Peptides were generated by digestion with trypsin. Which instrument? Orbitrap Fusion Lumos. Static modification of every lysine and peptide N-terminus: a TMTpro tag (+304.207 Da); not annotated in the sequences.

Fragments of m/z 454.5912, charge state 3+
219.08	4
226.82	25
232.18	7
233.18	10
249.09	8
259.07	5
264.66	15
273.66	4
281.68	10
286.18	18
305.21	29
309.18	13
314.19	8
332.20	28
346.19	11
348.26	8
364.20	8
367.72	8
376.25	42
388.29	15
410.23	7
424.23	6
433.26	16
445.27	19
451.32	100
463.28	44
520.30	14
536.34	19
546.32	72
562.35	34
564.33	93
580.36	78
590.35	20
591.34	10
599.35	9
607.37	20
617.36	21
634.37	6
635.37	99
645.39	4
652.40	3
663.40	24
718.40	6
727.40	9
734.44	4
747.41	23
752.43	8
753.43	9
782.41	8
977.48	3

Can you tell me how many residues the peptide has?
Number of residues: 7.

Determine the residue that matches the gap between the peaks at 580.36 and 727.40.
The interval measures 147.04 and matches methionine (M) with oxidation, residue mass 147.04.

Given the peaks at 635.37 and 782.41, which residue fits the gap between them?
The gap is 147.04, which matches methionine (M) with oxidation, residue mass 147.04.

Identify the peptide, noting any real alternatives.
ASTAM[Oxidation]EK
Est. probability: 0.99
Competing matches: nothing close

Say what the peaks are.
- y1, 451.32
- y2, 580.36
- y3, 727.40
- y3^2, 364.20
- b1, 376.25
- b2, 463.28
- b3, 564.33
- b4, 635.37
- b5, 782.41
- y2-18, 562.35
- y2-18^2, 281.68
- y3-64, 663.40
- y3-64^2, 332.20
- y4-64, 734.44
- b2-18, 445.27
- b3-18, 546.32
- b4-18, 617.36
- b5-64, 718.40
- a1, 348.26
- a3, 536.34
- a4, 607.37
- parent-64^3, 433.26
- int AM[Oxidation], 219.08
- cleaved tag, 305.21

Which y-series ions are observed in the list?
y1, y2 and y3.

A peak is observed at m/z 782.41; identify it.
The signal at m/z 782.41 is annotated b5: the first 5 residues (ASTAM), charge 1+.

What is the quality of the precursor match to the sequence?
The m/z calculates to 454.5912, so the error is 0.0 ppm.